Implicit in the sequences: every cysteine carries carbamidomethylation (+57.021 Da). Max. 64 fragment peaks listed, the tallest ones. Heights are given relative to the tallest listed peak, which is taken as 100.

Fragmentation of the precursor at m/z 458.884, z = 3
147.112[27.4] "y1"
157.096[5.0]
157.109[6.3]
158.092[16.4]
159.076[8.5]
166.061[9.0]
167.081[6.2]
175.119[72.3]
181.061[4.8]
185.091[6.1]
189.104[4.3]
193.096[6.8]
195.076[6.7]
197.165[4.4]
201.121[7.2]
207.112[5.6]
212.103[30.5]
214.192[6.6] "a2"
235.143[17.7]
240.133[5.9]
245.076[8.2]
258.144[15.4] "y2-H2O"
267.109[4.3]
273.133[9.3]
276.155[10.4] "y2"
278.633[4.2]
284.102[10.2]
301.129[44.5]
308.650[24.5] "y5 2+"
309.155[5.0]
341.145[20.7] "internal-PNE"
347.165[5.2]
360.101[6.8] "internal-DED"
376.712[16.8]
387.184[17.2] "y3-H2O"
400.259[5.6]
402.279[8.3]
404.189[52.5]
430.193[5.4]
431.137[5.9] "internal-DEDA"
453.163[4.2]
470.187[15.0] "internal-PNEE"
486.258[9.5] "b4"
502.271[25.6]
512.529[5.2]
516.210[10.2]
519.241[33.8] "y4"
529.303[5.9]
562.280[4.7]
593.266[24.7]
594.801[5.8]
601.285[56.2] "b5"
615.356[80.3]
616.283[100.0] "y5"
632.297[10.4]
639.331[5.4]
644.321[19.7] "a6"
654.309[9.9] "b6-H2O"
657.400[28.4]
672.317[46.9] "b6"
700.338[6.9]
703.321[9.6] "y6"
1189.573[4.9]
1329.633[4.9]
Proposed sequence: KLDEDASPNEEK (very high)
Modifications: none
Calculated mass: 1373.6311 Da
Explained intensity: 41%
Protein: Kinesin light chain 2 (KLC2, Q9H0B6)
Residues: 145-156
Order taken from the database: K1-E4, N9-E10

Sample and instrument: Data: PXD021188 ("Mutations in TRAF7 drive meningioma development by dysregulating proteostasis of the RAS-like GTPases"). Source organism: Homo sapiens. The study asks how loss of the E3 ubiquitin ligase TRAF7, mutated in meningioma, rewires the proteome of primary meningeal cells. These shotgun proteome runs likely compare TRAF7 knockdown (shTRAF7) with GFP control knockdown (shGFP), in triplicate. The sample: material: primary meningeal cells; extract: tryptic digest, total proteome. The proteins were cleaved with trypsin. The experiment used Q Exactive HF as its mass spectrometer.